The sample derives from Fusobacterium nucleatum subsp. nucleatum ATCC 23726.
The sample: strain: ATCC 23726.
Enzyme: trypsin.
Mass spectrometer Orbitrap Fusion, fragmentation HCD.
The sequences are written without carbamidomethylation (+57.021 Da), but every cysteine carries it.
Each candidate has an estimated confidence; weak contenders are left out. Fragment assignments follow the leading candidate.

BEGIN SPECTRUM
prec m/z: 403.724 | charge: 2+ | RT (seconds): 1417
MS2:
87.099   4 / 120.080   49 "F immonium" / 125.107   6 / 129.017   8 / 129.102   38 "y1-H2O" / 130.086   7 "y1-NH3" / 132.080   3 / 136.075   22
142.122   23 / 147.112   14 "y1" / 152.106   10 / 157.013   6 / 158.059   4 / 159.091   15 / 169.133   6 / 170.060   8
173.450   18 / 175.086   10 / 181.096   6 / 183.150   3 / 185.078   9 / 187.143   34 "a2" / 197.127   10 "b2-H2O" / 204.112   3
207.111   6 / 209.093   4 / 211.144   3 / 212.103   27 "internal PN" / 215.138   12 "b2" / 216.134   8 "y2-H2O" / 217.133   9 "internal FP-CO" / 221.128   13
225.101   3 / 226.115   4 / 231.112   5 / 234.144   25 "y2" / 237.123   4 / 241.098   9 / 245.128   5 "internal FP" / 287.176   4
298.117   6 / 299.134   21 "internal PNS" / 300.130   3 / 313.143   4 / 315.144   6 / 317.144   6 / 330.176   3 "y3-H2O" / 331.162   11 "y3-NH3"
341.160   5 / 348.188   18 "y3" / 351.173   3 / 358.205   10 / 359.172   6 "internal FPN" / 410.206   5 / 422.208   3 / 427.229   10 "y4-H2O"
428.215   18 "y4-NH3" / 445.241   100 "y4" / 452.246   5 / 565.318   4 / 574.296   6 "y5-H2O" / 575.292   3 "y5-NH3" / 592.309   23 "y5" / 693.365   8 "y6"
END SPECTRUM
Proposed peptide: LTFPNSK [0.99]
Mods: none | Theoretical neutral mass: 805.4334 Da | Explained intensity: 62% | Bonds covered: 6 of 6 | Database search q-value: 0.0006 | Protein: Heptosyltransferase (HMPREF0397_0069, D5RA34) | Position in protein: 33-39